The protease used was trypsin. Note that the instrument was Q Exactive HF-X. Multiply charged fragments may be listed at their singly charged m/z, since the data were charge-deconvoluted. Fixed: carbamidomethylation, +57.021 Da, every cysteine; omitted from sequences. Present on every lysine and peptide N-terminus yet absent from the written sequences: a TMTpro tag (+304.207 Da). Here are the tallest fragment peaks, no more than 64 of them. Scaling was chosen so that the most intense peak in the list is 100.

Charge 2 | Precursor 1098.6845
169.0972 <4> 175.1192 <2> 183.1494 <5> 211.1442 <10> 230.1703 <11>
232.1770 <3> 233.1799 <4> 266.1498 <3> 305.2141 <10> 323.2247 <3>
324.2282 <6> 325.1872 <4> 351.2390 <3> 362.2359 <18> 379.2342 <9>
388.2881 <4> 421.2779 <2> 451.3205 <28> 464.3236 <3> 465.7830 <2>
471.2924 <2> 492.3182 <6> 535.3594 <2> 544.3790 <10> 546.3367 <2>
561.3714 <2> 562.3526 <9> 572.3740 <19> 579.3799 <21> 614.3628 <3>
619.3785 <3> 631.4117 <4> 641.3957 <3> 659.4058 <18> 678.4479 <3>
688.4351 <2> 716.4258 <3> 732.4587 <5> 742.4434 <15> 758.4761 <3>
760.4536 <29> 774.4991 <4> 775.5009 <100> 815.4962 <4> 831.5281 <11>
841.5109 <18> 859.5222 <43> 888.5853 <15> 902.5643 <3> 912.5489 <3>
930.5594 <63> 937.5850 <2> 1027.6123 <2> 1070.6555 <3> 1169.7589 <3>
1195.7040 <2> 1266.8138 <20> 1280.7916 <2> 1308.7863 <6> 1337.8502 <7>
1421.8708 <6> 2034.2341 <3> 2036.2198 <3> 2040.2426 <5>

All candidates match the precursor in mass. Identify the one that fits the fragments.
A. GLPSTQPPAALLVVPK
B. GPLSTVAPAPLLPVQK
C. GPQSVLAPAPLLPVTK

Choice B, GPLSTVAPAPLLPVQK. Matched fragment ions of the b and y series: 5 for A, 18 for B and 2 for C.

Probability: 99%
Peak annotations: 169.0972 AP internal, 183.1494 PL-CO internal, 211.1442 PL internal, 266.1498 PAP internal, 305.2141 cleaved tag, 324.2282 PLL internal, 325.1872 PVQ internal, 362.2359 b1+, 379.2342 PAPL internal, 451.3205 y1+, 492.3182 PAPLL internal, 544.3790 a3+, 561.3714 y2-H2O+, 562.3526 y2-NH3+, 572.3740 b3+, 579.3799 y2+, 631.4117 a4+, 641.3957 b4-H2O+, 659.4058 b4+, 678.4479 y3+, 732.4587 a5+, 742.4434 b5-H2O+, 758.4761 y4-NH3+, 760.4536 b5+, 775.5009 y4+, 831.5281 a6+, 841.5109 b6-H2O+, 859.5222 b6+, 888.5853 y5+, 902.5643 a7+, 912.5489 b7-H2O+, 930.5594 b7+, 1027.6123 b8+, 1169.7589 y8+, 1195.7040 b10+, 1266.8138 y9+, 1280.7916 a11+, 1308.7863 b11+, 1337.8502 y10+, 1421.8708 b12+